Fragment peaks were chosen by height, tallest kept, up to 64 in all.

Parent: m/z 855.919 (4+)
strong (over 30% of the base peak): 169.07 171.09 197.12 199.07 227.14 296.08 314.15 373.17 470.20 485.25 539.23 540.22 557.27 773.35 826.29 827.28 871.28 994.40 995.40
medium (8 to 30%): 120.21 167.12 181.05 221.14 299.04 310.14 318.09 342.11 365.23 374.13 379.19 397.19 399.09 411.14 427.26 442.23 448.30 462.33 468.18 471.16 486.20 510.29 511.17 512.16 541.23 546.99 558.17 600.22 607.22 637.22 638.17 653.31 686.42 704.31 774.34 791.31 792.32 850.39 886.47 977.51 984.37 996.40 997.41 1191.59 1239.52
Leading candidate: unassigned

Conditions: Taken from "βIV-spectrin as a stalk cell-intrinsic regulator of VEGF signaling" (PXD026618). The sample comes from Mus musculus. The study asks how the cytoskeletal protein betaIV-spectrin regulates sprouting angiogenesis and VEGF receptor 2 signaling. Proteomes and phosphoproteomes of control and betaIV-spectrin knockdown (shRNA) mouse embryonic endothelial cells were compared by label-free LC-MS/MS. Conditions of this sample: material: endothelial cells; extract: phosphopeptide enrichment, Fe-NTA. Note that the instrument was Orbitrap Fusion Lumos. Fragment m/z values are accurate only to about 0.5.